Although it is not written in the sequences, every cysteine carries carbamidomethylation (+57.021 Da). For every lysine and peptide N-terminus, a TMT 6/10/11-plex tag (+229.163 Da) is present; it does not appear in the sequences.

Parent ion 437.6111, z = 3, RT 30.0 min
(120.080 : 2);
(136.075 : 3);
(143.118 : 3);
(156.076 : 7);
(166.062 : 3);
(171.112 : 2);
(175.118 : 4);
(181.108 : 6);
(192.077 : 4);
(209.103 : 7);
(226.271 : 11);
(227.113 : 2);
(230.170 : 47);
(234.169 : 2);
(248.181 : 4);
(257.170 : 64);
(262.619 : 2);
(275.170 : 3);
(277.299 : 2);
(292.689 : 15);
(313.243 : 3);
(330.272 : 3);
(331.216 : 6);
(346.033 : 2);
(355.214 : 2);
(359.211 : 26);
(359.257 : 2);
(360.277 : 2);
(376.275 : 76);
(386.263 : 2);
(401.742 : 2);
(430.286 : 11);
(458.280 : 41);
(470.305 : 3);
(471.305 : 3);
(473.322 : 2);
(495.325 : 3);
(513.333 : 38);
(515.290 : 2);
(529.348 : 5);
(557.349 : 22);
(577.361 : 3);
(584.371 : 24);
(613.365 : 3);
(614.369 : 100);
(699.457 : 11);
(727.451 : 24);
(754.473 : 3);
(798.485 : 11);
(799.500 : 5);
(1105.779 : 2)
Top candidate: EVVGIAHK 99%
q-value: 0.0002
Protein match: Phytanoyl-CoA dioxygenase, peroxisomal (PHYH, O14832)
Location: 303-310
Order not fixed by the main ion series: none
Matched peaks:
614.37  b4
376.28  y1
257.17  y2^2+
230.17  intact tag
458.28  b2
513.33  y2
359.21  b1
727.45  b5
584.37  y3
557.35  b3
292.69  y3^2+
798.49  b6
699.46  a5
430.29  a2
209.10  AH internal
181.11  AH-28 internal
331.22  a1
529.35  a3
143.12  GI-28 internal
495.33  y2-18
754.47  y5
171.11  GI internal

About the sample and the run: The sample is from Homo sapiens. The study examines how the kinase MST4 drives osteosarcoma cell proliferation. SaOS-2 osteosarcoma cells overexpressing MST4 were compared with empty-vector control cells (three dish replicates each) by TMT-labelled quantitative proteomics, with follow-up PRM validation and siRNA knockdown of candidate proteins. Experimental condition: strain: SaOS-2; material: osteosarcoma cells; tmt mix: MST4 overexpression and empty vector control, three replicates each. Digestion protease: trypsin. The fragmentation method was HCD, and the measurements were made on Orbitrap Fusion.